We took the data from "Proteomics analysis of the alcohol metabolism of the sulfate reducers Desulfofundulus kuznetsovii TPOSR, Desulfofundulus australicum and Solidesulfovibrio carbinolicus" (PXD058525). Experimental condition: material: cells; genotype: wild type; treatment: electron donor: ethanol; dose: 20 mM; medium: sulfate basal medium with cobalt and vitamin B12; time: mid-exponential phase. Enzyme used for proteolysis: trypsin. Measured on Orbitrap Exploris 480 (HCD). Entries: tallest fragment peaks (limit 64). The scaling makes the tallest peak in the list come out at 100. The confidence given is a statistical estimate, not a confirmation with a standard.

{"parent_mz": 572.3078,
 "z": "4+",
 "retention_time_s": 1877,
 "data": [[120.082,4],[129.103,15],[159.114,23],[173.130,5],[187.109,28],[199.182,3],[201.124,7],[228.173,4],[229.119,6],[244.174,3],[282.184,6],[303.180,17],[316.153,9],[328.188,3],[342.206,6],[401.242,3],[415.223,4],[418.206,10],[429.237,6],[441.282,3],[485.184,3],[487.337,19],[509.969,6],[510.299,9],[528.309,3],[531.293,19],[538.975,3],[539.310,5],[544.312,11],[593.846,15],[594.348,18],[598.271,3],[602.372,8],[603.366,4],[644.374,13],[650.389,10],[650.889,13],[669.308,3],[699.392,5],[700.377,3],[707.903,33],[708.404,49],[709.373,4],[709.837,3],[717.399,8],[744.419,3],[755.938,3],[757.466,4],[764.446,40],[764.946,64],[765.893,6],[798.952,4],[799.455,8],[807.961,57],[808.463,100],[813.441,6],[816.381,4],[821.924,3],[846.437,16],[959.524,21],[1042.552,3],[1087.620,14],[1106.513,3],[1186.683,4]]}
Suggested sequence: MTDHIAFSADKQALLLLDQR [high]
Calculated mass: 2285.1838 Da; Share of listed intensity explained: 10%; Backbone bonds with an ion: 9 of 19; Measured neutral mass: 2285.202 Da
Annotation: 531.293 y4 | 303.180 y2 | 644.374 y5 | 418.206 y3 | 757.466 y6 | 120.082 imm F | 816.381 b7 | 598.271 b5 | 485.184 b4 | 821.924 b15++ | 669.308 b6
Another precursor seems to contribute: VSLDIVKIEDDLRAK [z=3] - 187.109 b2 | 415.223 b4 | 487.337 y4 | 528.309 b5 | 602.372 y5 | 717.399 y6 | 846.437 y7 | 959.524 y8 | 1087.620 y9 | 1186.683 y10